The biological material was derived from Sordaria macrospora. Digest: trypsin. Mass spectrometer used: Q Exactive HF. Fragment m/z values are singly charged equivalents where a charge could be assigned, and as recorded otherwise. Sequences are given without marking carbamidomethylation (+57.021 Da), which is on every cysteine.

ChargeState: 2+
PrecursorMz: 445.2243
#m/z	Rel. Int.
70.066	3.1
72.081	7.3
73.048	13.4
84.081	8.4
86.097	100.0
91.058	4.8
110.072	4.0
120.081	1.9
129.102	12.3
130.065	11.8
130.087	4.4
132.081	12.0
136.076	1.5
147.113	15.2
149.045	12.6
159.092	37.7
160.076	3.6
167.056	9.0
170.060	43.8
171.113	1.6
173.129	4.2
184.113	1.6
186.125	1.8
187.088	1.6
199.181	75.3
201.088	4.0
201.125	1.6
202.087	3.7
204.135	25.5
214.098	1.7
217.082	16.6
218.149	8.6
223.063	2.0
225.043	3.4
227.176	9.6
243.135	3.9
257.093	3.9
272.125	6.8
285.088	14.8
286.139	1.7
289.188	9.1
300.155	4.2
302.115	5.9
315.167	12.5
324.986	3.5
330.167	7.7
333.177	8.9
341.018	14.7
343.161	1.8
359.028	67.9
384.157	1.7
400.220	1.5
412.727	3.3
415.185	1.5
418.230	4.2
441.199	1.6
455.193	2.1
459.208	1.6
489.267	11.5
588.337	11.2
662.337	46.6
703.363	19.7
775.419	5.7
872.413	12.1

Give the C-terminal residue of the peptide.
K, lysine.

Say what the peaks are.
72.081 = immonium V; 84.081 = immonium K-NH3; 129.102 = y1-H2O; 130.087 = y1-NH3; 147.113 = y1; 159.092 = immonium W; 201.125 = y2-NH3; 218.149 = y2; 289.188 = y3; 302.115 = b2; 400.220 = y4-H2O; 418.230 = y4; 489.267 = y5; 588.337 = y6; 703.363 = y7

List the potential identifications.
1. WDVAEAAK | almost certain

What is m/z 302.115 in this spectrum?
That peak, m/z 302.115, is b2: the first 2 residues (WD), charge 1+.

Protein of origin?
Formate dehydrogenase (SMACR_02657, A0A8S9A2M9), residues 224 to 231.

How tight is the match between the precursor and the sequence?
Taking 445.2243 as the calculated m/z, the error equals -0.1 ppm.

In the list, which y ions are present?
y1, y2, y3, y4, y5, y6 and y7.